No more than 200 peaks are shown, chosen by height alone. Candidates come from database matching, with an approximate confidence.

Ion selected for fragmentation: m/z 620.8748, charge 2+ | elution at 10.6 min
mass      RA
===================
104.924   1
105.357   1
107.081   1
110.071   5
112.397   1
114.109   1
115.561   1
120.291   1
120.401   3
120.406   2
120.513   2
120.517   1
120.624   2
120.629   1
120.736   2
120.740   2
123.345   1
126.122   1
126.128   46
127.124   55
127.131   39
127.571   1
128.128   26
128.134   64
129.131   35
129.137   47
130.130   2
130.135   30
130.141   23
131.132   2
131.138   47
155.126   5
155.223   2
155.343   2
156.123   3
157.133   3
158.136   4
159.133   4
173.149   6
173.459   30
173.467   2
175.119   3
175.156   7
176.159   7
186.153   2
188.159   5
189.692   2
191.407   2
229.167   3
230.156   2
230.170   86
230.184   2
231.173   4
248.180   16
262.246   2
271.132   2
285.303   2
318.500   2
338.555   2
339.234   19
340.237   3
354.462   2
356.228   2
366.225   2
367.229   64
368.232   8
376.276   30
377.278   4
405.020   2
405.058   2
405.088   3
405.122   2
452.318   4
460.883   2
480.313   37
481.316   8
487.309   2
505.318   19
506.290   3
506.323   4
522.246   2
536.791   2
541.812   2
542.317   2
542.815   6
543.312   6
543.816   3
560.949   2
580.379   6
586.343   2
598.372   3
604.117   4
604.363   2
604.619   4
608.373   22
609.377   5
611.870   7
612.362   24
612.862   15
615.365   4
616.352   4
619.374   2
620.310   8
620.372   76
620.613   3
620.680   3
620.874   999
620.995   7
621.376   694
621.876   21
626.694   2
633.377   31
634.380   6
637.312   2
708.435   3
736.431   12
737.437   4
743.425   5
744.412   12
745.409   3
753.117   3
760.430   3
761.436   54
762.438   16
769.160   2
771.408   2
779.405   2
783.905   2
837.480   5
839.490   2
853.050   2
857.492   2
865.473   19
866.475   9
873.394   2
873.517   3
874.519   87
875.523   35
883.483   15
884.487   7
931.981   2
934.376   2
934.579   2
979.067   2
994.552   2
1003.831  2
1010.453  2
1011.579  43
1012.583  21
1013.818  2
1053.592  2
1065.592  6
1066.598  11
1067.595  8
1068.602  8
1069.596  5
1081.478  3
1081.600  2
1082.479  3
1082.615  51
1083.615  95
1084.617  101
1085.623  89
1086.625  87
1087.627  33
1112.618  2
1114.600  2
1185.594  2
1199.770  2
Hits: {"[+229.1629]-HLQAGEK[+229.1629]": "50%", "other": "50%"}
Annotated peaks: 110.07 Imm-H, 126.12 reporter ion, 126.13 reporter ion, 127.12 reporter ion, 127.13 reporter ion, 128.13 reporter ion, 128.13 reporter ion, 129.13 reporter ion, 129.14 reporter ion, 130.13 reporter ion, 130.14 reporter ion, 130.14 reporter ion, 131.13 reporter ion, 131.14 reporter ion, 230.17 cleaved tag, 231.17 cleaved tag isotope, 339.23 a1, 340.24 a1 isotope, 367.23 b1, 368.23 b1 isotope, 376.28 y1, 377.28 y1 isotope, 452.32 a2, 480.31 b2, 481.32 b2 isotope, 487.31 y2-H2O, 505.32 y2, 506.32 y2 isotope, 580.38 a3, 608.37 b3, 609.38 b3 isotope, 611.87 precursor-H2O 2+, 612.36 precursor-NH3 2+, 612.86 precursor-NH3 2+ isotope, 615.37 y4-H2O, 616.35 y4-NH3, 620.87 precursor 2+, 621.38 precursor 2+ isotope, 621.88 precursor 2+ 2nd isotope, 633.38 y4, 634.38 y4 isotope, 708.44 a5, 736.43 b5, 737.44 b5 isotope, 743.43 y5-H2O, 744.41 y5-NH3, 745.41 y5-NH3 isotope, 761.44 y5, 762.44 y5 isotope, 837.48 a6, 857.49 y6-NH3, 865.47 b6, 866.48 b6 isotope, 874.52 y6, 875.52 y6 isotope

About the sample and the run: The sample material stems from Homo sapiens. Sample conditions: material: sperm from semen; clinical group: normal. Digestion protease: trypsin. Instrument: Orbitrap Fusion (fragmentation by HCD).